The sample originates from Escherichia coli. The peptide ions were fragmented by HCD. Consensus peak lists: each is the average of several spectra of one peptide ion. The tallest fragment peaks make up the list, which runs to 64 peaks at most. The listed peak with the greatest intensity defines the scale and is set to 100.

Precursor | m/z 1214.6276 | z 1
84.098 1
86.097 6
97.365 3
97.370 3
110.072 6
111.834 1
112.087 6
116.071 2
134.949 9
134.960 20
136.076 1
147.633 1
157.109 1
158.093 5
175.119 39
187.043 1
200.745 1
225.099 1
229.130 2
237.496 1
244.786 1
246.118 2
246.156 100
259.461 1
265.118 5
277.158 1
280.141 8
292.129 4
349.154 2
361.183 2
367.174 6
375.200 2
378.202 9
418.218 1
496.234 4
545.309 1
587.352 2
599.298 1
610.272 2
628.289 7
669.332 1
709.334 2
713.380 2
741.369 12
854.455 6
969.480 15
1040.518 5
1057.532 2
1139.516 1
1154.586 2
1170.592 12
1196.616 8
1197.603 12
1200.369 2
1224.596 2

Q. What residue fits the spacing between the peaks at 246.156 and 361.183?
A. Peak-to-peak difference 115.027; matches aspartate (D), residue mass 115.027.

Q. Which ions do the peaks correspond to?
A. 175.119: y1 +R, 246.156: y2 +A, 361.183: y3 +D, 587.352: y5 +LL, 280.141: b3 +AAH, 367.174: b4 +S, 628.289: b6 +FN, 741.369: b7 +L, 854.455: b8 +L, 969.480: b9 +D, 1040.518: b10 +A, 157.109: y1-H2O, 496.234: b5-H2O, 610.272: b6-H2O, 713.380: a7, 1196.616: precursor-H2O, 1197.603: precursor-NH3, 225.099: internal-HS, 349.154: internal-SFN, 375.200: internal-FNL, 86.097: immonium L/I, 110.072: immonium H, 112.087: immonium R-NH3

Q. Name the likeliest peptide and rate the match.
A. AAHSFNLLDAR
Reliability: 99%
Other possibilities: none